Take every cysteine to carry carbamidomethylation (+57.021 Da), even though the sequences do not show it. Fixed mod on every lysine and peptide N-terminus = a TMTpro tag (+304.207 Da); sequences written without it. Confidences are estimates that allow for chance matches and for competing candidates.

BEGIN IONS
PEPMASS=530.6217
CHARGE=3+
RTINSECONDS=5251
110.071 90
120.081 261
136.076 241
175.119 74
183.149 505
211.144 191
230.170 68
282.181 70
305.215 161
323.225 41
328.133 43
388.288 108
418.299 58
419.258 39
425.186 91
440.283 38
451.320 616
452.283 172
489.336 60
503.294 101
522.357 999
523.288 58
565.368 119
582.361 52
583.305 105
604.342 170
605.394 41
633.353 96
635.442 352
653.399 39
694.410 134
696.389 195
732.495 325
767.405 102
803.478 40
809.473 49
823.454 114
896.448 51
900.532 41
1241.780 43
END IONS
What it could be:
- FLEEYTSQLR (very strong)
Formula: C66[13C]7H113N15[15N]2O22
Explained intensity: 28%
Cleavages seen: 7 of 9
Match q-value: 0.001
Observed mass: 1588.843 Da
Order not shown by the fragments: S7-L9
Interpreted peaks: 120.081: Imm-F, 136.076: Imm-Y, 452.283: b1, 604.342: y5, 305.215: whole tag, 694.410: b3, 565.368: b2, 823.454: b4, 767.405: y6, 503.294: y4, 175.119: y1, 896.448: y7

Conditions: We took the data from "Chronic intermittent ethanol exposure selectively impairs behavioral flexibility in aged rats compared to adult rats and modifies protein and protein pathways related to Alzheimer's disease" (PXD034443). The sample was obtained from Rattus norvegicus. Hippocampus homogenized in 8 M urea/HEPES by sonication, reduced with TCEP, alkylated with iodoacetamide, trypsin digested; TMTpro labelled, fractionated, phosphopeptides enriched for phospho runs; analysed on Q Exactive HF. Sample details: material: hippocampus; time: young adult (8 weeks old at start); tmt mix: ethanol gavage and water gavage rats; fraction: 4. Protein digestion was performed with trypsin. Instrument used: Q Exactive HF.